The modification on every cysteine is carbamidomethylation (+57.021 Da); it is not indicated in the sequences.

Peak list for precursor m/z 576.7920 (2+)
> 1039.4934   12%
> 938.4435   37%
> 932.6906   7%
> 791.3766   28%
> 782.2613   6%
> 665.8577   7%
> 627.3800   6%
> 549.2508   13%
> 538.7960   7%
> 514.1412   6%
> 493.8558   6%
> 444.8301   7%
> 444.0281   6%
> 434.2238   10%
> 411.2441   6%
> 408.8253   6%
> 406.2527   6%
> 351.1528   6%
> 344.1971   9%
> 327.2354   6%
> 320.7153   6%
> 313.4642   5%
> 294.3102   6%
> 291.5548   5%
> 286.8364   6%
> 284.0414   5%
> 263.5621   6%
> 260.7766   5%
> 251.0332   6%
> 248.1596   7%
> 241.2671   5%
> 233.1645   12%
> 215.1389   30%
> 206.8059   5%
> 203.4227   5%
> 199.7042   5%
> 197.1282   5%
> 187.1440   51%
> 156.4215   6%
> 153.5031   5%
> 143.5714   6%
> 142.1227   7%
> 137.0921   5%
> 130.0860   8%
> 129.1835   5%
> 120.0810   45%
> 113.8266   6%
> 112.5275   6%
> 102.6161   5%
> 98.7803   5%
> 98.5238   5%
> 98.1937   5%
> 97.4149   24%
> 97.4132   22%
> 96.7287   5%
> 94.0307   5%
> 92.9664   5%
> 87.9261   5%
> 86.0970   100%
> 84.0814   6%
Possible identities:
1. ITFLEDGETK (0.99)
Mods: none
Molecular formula: C51H81N11O19
Calculated monoisotopic mass: 1151.5710 Da
Error: -1.4 ppm
Explained intensity: 55%
Backbone bonds with an ion: 6 of 9
Precursor neutral mass: 1151.569 Da
Order taken from the database: L4-E5, G7-E8, T9-K10
Peak annotations: 84.0814 [imm K-NH3], 86.0970 [imm L/I], 120.0810 [imm F], 130.0860 [y1-NH3], 187.1440 [a2], 197.1282 [b2-H2O], 215.1389 [b2], 248.1596 [y2], 344.1971 [b3-H2O], 434.2238 [y4], 549.2508 [y5], 791.3766 [y7], 938.4435 [y8], 1039.4934 [y9]

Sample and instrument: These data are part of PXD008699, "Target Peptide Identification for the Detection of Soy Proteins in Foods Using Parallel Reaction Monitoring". Sample species: Glycine max. Sample details: material: seed (soy ingredient); extract: Tris-HCl urea DTT PVPP buffer, tryptic digest. Digestion protease: trypsin. Measured on Q Exactive (HCD).